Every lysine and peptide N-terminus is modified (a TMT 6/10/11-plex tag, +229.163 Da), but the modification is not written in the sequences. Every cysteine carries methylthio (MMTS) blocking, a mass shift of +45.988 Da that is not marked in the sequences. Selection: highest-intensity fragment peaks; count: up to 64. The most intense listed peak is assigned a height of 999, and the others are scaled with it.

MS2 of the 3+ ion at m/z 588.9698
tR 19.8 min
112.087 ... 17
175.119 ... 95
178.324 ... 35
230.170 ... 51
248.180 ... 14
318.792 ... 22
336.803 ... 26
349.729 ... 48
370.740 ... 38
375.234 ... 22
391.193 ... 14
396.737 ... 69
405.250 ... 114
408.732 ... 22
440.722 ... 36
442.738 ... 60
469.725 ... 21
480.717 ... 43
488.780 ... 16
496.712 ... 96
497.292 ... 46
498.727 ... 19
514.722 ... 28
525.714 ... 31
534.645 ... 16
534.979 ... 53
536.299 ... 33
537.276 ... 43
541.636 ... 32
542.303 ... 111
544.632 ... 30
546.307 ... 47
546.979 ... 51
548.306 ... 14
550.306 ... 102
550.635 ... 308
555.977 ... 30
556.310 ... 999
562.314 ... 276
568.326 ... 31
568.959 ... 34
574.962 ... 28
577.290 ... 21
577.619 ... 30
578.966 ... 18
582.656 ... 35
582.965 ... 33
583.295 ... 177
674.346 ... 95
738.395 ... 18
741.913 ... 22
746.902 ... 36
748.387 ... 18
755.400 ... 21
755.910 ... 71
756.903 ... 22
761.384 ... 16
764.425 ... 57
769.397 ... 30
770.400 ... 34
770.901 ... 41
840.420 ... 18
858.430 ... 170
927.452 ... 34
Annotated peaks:
175.119 y1 +R
391.193 y3 +SE
577.290 y5 +VS
674.346 y6 +P
761.384 y7 +S
858.430 y8 +P
370.740 b4++
840.420 y8-H2O
927.452 y9-H3PO4
405.250 b5-H3PO4++
497.292 b7-H3PO4++
537.276 b7-H2O++
746.902 b12-H3PO4++
556.310 p-H3PO4+++
582.965 p-H2O+++
583.295 p-NH3+++
112.087 imm(R-NH3)
230.170 cleaved tag
First choice: TRPRS(+79.97)PSPVSSER [almost certain, 99%]
Modified residues: phosphorylation on S5; Chemical formula: C67[13C]4H123N23[15N]O26P; Theoretical neutral mass: 1763.8883 Da; Precursor error: -0.4 ppm; Matched intensity: 48%

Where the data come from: Source organism: Mus musculus. Sample conditions: strain: C57BL/6J; material: quadriceps muscle; extract: TiO2 phosphopeptide enrichment (acetyl-lysine flow-through); sex: female; mixed groups: young, aged, aged + Corylin, pooled reference. Cleavage enzyme: trypsin. Recorded on Orbitrap Fusion Lumos.